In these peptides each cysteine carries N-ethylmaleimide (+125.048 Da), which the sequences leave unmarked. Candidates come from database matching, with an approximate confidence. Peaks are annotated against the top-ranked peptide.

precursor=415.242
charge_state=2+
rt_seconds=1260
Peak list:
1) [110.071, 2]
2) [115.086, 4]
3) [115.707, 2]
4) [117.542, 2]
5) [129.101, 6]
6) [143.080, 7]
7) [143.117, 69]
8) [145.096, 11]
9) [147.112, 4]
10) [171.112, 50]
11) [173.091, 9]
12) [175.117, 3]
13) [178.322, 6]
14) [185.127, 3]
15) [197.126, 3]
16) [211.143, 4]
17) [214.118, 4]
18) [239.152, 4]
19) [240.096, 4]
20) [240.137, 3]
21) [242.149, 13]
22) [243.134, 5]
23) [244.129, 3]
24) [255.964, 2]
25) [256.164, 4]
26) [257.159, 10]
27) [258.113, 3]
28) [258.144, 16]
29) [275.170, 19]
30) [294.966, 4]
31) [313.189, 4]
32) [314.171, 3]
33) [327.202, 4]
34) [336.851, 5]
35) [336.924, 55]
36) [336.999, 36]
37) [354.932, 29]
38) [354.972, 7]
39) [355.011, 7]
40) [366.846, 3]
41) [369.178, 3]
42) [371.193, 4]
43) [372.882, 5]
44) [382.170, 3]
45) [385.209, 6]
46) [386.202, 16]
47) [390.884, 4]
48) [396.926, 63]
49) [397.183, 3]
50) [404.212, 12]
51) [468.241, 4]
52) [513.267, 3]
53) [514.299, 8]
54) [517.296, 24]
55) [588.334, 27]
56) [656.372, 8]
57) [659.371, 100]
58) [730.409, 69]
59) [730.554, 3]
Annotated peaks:
* 147.112 = y1 +K
* 275.170 = y2 +Q
* 404.212 = y3 +E
* 517.296 = y4 +L
* 588.334 = y5 +A
* 659.371 = y6 +A
* 730.409 = y7 +A
* 171.112 = b2 +VA
* 242.149 = b3 +A
* 313.189 = b4 +A
* 129.101 = y1-H2O
* 257.159 = y2-H2O
* 258.144 = y2-NH3
* 386.202 = y3-H2O
* 143.117 = a2
* 115.086 = int AA-CO
* 143.080 = int AA
* 185.127 = int AL
* 214.118 = int AAA
* 243.134 = int LE
* 256.164 = int AAL
* 314.171 = int ALE
* 327.202 = int AAAL
* 371.193 = int LEQ
* 385.209 = int AALE
Rank 1: VAAALEQK
Chance of being right: 99%
Modified residues: none
Calculated mass: 828.4705 Da
Matched intensity: 60%
Cleavages seen: 7 of 7
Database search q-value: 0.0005
Observed mass: 828.469 Da
Cleavage: one end was not made by the enzyme

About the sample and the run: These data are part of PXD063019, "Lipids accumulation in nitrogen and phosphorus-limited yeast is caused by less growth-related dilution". Species in the dataset: Yarrowia lipolytica and Rhodotorula toruloides. Sample conditions: strain: IFO0880; material: cells; method: label-free data-dependent acquisition, Orbitrap Fusion Lumos. Cleavage enzyme: trypsin. Method used for fragmentation: HCD.